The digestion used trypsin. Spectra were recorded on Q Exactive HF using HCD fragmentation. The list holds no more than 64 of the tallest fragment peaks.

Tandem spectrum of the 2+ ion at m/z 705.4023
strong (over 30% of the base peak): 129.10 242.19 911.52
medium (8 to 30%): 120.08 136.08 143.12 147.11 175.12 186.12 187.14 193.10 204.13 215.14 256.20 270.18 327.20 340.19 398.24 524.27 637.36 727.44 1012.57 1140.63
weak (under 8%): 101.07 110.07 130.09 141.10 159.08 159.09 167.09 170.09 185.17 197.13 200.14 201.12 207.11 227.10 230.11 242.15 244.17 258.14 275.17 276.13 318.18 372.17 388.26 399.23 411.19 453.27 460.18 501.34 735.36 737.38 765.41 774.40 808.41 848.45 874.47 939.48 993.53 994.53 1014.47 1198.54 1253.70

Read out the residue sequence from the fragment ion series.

Precursor record: m/z 705.4023 | charge 2+ | neutral mass 1408.790 Da.

y fragments, read from the C-terminus, starting with one water and one proton (19.018):
y1 147.11: +128.09 = K
y2 275.17: +128.06 = Q
y3 388.26: +113.09 = L/I
y4 501.34: +113.08 = L/I
y6 727.44: +226.10 = tentatively E + P, order unknown
y8 911.52: +184.08 = tentatively P + S, order unknown
y9 1012.57: +101.05 = T
y ion 1140.63: +128.06 = tentatively Q, or A + G, order unknown
y ion 1253.70: +113.07 = L/I
Gap from the last y ion to MH+: 156.10 = V with the terminal +57.02

Stepping through the b ions from the N-terminus, beginning from a proton (1.007):
b2 270.18: +269.17 = tentatively L/I + R, order unknown
b3 327.20: +57.02 = G
b4 398.24: +71.04 = A

These steps get as far as (+57.02)-VLGAT[184.08][226.10]LLQK, leaving the gaps open. Read L as L or I.

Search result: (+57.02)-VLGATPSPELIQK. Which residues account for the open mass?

The gap of 184.08 is PS, calculated 184.085.
The gap of 226.10 is PE, calculated 226.095.
Its calculated mass is 1408.793 Da, and the precursor gives 1408.790.

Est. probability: 0.85
Peak assignments:
- Imm-Q, 101.07
- a1, 129.10
- y1-NH3, 130.09
- y1, 147.11
- internal-PE, 227.10
- internal-GAT, 230.11
- internal-IQ, 242.15
- a2, 242.19
- y2-NH3, 258.14
- b2, 270.18
- y2, 275.17
- b3, 327.20
- internal-PEL, 340.19
- y3, 388.26
- b4, 398.24
- y7-NH3^2, 399.23
- internal-PSPE, 411.19
- internal-PELI, 453.27
- y4, 501.34
- internal-PSPEL, 524.27
- internal-PSPELI, 637.36
- y6, 727.44
- y8, 911.52
- y9, 1012.57
- y11, 1140.63
- y12, 1253.70